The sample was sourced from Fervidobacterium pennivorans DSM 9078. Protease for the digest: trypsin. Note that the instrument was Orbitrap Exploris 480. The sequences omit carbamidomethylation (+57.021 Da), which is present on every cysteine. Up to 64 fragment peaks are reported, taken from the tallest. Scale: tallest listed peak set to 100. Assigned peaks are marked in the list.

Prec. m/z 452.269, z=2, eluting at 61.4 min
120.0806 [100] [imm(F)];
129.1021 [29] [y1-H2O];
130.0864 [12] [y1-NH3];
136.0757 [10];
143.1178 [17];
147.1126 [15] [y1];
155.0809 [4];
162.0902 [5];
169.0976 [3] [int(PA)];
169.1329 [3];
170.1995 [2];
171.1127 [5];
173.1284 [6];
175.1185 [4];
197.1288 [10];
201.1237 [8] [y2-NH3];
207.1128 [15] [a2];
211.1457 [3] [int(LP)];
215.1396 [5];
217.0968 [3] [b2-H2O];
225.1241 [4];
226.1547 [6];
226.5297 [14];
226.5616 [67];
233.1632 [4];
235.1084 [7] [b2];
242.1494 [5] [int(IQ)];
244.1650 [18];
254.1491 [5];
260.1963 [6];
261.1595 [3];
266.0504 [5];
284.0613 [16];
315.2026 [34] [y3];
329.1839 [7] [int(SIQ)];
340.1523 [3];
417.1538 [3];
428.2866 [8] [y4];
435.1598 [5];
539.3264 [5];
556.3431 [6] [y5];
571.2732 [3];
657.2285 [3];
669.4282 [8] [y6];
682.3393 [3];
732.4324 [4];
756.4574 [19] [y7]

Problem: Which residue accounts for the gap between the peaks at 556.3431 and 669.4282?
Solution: gap=113.0851; residue=leucine or isoleucine (L/I); residue mass=113.0841

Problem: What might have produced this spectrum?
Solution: FSIQLPAK (0.95)